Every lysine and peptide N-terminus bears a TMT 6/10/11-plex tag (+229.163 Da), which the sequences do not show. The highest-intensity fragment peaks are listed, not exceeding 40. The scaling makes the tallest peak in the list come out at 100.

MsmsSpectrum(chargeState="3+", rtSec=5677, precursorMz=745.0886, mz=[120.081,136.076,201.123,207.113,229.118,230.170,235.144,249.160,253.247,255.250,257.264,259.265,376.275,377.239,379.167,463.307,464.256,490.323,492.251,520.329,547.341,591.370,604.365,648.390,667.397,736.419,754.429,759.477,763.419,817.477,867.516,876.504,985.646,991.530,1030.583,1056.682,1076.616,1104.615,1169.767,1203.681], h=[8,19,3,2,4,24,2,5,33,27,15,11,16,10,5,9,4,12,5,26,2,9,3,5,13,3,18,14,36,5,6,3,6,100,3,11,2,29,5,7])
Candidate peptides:
- FITGDLDLVYLSFGSK: very high, 99%
Mods: only the fixed ones
Molecular formula: C100[13C]8H167N19[15N]2O29
Calculated monoisotopic mass: 2232.2448 Da
Mass error: -0.4 ppm
Neutral mass: 2232.244 Da
Order not shown by the fragments: none
What each peak is:
- 120.08: F immonium
- 136.08: Y immonium
- 201.12: LS internal
- 229.12: DL internal
- 230.17: intact tag
- 376.28: y1
- 377.24: b1
- 463.31: y2
- 490.32: b2
- 520.33: y3
- 591.37: b3
- 648.39: b4
- 667.40: y4
- 736.42: y5-H2O
- 754.43: y5
- 763.42: b5
- 867.52: y6
- 876.50: b6
- 991.53: b7
- 1030.58: y7
- 1076.62: a8
- 1104.62: b8
- 1203.68: b9

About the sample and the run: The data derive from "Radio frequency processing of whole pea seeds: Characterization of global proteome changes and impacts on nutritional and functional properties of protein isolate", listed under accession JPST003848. The origin of the sample is Lathyrus oleraceus subsp. oleraceus. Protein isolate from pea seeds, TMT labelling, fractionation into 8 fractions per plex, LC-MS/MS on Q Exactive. Sample conditions: material: seed protein isolate. For digestion, trypsin was used. Recorded on Q Exactive.